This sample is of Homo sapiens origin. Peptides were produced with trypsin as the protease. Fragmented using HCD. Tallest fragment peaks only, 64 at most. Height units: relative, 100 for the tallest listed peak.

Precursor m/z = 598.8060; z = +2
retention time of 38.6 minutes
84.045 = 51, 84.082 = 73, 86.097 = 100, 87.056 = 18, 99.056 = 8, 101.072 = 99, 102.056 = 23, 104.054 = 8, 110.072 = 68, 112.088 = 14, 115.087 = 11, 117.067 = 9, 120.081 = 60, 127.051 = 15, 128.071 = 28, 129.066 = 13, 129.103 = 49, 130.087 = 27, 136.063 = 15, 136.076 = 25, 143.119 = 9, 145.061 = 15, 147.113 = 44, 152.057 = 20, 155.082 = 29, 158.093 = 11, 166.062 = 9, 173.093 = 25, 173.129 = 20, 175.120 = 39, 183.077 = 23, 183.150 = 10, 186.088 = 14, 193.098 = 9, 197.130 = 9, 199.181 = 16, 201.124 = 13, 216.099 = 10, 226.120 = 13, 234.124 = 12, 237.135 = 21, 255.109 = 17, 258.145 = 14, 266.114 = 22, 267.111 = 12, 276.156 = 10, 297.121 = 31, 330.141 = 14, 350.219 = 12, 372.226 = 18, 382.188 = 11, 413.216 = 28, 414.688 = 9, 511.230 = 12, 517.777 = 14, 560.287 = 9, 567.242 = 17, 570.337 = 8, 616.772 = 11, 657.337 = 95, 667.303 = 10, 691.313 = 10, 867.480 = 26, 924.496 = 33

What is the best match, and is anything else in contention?
GSQGPLPFHEK, 99%

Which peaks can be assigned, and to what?
84.05 → E-H2O immonium
84.08 → K-NH3 immonium
86.10 → L/I immonium
101.07 → Q immonium
102.06 → E immonium
110.07 → H immonium
117.07 → a2
120.08 → F immonium
127.05 → b2-H2O
129.10 → y1-H2O
130.09 → y1-NH3
145.06 → b2
147.11 → y1
255.11 → b3-H2O
258.15 → y2-H2O
276.16 → y2
330.14 → b4
382.19 → internal PFH
413.22 → y3
511.23 → internal PFHE
517.78 → y9-H2O(2+)
560.29 → y4
657.34 → y5
867.48 → y7
924.50 → y8

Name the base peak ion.
That's L/I immonium at m/z 86.097, in other words the immonium ion of leucine or isoleucine.

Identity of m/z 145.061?
m/z 145.061 is b2: the first 2 residues (GS), charge 1+.